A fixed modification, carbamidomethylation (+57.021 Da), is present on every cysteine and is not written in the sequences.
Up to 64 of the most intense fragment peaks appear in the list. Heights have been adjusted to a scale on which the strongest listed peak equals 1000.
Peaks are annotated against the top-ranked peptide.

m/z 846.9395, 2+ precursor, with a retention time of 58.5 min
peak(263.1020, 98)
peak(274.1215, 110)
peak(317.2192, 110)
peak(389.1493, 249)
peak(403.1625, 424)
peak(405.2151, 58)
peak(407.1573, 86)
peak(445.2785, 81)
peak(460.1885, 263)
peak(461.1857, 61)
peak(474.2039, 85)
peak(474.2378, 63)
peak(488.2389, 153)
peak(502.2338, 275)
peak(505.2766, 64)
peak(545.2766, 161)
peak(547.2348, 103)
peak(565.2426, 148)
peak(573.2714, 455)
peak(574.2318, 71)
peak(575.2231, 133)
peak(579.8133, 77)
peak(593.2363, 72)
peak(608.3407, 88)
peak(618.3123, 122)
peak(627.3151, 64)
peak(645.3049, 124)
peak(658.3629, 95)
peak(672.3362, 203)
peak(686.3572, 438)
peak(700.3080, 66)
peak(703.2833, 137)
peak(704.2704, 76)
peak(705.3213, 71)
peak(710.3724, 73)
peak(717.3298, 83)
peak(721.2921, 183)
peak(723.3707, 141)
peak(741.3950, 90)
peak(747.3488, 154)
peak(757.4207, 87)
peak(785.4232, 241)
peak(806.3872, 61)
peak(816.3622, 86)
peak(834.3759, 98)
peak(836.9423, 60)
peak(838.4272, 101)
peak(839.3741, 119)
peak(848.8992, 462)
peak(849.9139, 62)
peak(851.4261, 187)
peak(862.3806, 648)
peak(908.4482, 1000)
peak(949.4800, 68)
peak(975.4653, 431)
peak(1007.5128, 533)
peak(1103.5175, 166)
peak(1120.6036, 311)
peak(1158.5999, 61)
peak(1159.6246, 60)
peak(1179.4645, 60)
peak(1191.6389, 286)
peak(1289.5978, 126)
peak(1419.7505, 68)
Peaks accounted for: none made
Proposed peptides: unassigned

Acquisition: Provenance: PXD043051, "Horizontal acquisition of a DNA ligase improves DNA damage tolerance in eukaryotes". The sample under study is from Adineta vaga. Recorded for this sample: material: whole animal soluble protein extract. Proteolytic enzyme: trypsin. Recorded on timsTOF Pro.